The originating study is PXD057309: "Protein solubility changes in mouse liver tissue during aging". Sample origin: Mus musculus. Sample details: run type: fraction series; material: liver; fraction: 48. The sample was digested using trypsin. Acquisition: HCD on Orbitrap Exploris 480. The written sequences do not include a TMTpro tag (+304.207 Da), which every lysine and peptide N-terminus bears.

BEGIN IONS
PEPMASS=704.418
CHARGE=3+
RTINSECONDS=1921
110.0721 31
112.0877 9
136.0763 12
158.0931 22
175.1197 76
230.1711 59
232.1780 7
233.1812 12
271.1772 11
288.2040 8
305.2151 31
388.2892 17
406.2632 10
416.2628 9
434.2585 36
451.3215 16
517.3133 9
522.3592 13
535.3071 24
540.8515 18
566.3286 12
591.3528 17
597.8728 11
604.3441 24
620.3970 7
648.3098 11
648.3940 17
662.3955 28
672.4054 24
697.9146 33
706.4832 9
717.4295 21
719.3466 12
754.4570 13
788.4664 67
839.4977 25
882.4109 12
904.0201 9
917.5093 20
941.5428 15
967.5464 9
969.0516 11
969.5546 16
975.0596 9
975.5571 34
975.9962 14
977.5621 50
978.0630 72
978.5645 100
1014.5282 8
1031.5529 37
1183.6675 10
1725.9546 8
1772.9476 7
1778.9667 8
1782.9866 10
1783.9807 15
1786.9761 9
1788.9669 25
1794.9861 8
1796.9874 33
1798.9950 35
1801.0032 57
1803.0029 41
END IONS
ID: ETLKNEALSTQLR [almost certain]
Modifications: only the fixed ones
Molecular formula: C79[13C]14H161N21[15N]4O29
Cleavages seen: 12 of 12
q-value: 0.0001
Protein: Glutamine--tRNA ligase (Qars1, Q8BML9)
Organism: Mus musculus
Measured neutral mass: 2110.232 Da
Interpreted peaks:
112.0877  Imm-R-NH3
158.0931  y1-NH3
175.1197  y1
271.1772  y2-NH3
288.2040  y2
305.2151  intact tag
406.2632  a1
416.2628  y3
434.2585  b1
517.3133  y4
535.3071  b2
540.8515  b4 2+
597.8728  b5 2+
604.3441  y5
620.3970  a3
648.3940  b3
662.3955  b6 2+
697.9146  b7 2+
717.4295  y6
754.4570  b8 2+
788.4664  y7
839.4977  y12 2+
904.0201  b11-NH3 2+
917.5093  y8
1014.5282  y9-NH3
1031.5529  y9